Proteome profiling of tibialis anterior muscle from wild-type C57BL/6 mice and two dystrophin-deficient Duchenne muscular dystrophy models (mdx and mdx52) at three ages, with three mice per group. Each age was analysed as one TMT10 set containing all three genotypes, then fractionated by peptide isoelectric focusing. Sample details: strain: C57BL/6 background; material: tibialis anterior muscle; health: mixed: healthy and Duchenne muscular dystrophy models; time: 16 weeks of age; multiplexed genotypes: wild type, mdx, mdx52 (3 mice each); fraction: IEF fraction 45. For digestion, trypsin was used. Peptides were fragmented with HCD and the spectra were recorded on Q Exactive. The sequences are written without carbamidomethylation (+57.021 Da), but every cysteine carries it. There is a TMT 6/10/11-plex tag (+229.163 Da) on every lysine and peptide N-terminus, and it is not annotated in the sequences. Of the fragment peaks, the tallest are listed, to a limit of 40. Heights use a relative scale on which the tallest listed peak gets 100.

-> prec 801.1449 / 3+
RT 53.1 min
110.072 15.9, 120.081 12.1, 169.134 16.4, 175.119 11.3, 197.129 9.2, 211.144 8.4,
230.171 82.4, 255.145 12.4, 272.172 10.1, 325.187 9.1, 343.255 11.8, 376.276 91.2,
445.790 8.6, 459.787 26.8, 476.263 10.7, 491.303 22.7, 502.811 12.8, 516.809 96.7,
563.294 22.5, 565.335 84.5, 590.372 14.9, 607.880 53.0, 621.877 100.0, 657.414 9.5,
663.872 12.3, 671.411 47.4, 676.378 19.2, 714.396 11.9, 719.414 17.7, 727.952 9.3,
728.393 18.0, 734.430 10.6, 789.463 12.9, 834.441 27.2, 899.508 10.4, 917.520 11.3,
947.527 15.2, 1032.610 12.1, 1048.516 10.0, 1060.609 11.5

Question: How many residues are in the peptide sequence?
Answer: The peptide has 15 residues.

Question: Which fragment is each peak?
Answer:
211.144 → internal PL
230.171 → cleaved tag
325.187 → internal NPL
376.276 → y1
459.787 → b4++
491.303 → y2
516.809 → b5++
565.335 → b6++
590.372 → y3
621.877 → b7++
671.411 → b8++
719.414 → y4
727.952 → b9++
834.441 → y5
947.527 → y6
1032.610 → b5
1060.609 → y7

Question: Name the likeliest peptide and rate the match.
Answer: TKTENPLVLIDEVDK (secure)

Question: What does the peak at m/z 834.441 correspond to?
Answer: That peak, m/z 834.441, is y5: the last 5 residues (DEVDK), charge 1+.

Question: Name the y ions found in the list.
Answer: y1, y2, y3, y4, y5, y6 and y7.

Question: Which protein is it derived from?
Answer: Lon protease homolog, mitochondrial (Lonp1, Q8CGK3), residues 569 to 583.